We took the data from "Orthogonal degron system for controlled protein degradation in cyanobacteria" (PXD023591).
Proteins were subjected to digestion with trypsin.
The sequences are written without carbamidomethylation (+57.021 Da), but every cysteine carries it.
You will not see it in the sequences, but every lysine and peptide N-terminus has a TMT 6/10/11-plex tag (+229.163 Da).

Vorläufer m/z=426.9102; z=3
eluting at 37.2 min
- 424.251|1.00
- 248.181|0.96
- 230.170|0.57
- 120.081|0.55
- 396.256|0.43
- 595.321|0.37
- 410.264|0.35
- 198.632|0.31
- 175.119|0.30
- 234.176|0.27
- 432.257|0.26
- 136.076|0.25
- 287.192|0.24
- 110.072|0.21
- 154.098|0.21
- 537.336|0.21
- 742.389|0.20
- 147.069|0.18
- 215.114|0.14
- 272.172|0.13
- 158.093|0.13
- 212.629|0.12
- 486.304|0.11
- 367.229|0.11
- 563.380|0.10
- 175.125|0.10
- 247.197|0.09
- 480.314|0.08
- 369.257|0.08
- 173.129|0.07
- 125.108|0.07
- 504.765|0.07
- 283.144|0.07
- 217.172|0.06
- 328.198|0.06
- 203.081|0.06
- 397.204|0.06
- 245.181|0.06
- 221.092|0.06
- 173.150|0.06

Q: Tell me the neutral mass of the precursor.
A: The value is 1277.709 Da, the product of (m/z − 1.00728) and 3.

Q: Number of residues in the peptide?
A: The peptide has 9 residues.

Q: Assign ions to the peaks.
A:
y1	175.119
y4	432.257
y5	595.321
y6	742.389
b1	287.192
b2	424.251
b2++	212.629
b3	537.336
y1-NH3	158.093
y2-NH3	215.114
y3-NH3	328.198
a2	396.256
immonium H	110.072
immonium F	120.081
immonium Y	136.076
cleaved tag	230.170

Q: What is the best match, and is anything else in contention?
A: GHIFYSLGR
Conf.: 99%
Close rivals: none found

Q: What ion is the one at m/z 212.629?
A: m/z 212.629 corresponds to b2++, i.e. the first 2 residues (GH), charge 2+.

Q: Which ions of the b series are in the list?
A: b1, b2 and b3.

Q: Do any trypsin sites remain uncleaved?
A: Missed cleavages: none.